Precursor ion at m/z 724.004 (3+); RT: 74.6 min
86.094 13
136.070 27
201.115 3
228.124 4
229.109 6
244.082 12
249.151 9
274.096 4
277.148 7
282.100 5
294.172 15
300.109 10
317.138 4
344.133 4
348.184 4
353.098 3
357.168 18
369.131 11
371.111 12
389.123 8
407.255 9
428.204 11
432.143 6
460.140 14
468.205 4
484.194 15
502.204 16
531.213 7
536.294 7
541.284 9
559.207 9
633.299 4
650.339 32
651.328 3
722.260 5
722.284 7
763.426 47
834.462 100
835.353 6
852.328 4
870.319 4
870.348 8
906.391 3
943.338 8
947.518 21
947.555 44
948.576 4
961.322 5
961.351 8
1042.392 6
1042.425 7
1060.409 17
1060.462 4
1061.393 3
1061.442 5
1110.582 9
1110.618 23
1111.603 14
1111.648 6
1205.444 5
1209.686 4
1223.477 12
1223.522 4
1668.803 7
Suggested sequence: IDDGTPSDC(+57.02)VYLAINELFK
Probability correct: 0.90
Chemical formula: C96H148N22O33S
Theoretical neutral mass: 2169.0300 Da
Explained intensity: 56%
Backbone bonds with an ion: 10 of 18
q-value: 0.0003
From protein: 5'-nucleotidase SurE (surE, O25584)
Species: Helicobacter pylori
Neutral mass: 2168.990 Da
Order not shown by the fragments: I1-T5, P6-C9, F18-K19
Ions assigned:
y2: 294.172
y3: 407.255
y4: 536.294
y5: 650.339
y6: 763.426
y7: 834.462
y8: 947.555
y9: 1110.618
y10: 1209.686
y14: 1668.803
b5: 502.204
b9: 961.351
b10: 1060.409
b11: 1223.477
y2-NH3: 277.148
b5-H2O: 484.194
b9-H2O: 943.338
b10-H2O: 1042.425
b11-H2O: 1205.444
int DDGT: 389.123
imm. L/I: 86.094

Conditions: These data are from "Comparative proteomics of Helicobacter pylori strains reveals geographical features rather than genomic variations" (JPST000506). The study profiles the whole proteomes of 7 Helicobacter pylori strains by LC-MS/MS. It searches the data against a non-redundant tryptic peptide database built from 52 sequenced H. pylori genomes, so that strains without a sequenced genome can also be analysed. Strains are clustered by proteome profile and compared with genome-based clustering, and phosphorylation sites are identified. The sample: organism: Helicobacter pylori. Cleaved with trypsin.